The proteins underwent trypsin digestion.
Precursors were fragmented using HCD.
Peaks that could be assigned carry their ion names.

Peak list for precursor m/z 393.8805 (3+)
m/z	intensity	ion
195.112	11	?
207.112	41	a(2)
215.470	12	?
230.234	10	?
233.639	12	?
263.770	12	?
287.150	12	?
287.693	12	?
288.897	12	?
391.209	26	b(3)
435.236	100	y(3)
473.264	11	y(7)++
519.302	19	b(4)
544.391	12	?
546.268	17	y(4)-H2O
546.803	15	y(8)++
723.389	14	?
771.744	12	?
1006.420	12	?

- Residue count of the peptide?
  9 residues in total.

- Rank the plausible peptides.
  {"SFRKPEPYR": "99%"}

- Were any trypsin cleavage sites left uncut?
  1, C-terminal to R3.

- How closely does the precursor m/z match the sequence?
  theoretical_mz=393.8805; error=0.0 ppm.

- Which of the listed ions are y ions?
  y3, y7 and y8.